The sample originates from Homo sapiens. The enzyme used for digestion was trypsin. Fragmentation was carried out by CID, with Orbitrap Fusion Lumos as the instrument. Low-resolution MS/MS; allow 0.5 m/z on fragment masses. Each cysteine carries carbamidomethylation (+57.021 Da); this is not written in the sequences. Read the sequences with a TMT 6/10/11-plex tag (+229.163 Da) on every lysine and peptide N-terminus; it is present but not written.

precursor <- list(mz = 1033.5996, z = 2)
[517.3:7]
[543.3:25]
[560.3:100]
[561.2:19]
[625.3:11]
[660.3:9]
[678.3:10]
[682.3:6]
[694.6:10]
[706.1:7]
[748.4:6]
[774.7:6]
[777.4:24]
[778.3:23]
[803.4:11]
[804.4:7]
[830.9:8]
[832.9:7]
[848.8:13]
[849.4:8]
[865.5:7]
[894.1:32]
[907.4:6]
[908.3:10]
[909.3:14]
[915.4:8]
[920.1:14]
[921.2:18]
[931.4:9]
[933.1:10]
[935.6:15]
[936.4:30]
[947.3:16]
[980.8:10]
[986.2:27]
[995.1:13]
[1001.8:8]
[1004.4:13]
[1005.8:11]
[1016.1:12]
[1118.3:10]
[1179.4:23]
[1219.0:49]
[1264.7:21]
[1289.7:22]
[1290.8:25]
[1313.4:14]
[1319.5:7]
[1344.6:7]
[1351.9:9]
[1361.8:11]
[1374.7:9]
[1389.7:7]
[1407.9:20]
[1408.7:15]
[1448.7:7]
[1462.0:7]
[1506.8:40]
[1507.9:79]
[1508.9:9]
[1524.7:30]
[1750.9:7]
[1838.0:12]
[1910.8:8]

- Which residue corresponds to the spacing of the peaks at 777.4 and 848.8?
  A gap of 71.4 fits alanine (A), residue mass 71.0.

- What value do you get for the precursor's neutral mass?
  That works out to 2065.185 Da: (m/z − 1.00728) × 2.

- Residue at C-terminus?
  Lysine, written K.

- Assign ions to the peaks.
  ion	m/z
y3 +PSK	560.3
y6 +SGV	803.4
y7 +Q	931.4
y10 +SSL	1219.0
y11 +A	1289.7
b5	777.4
b6 +A	848.8
b7 +S	935.6
b12	1407.9
b13 +V	1506.8
b12-18	1389.7
a7	907.4
b3 or y3-17	543.3
y3 M+1	561.2
y6 M+1	804.4
b12 M+1	1408.7

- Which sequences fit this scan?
  SLIYAASSLQSGVPSK (confident, 99%)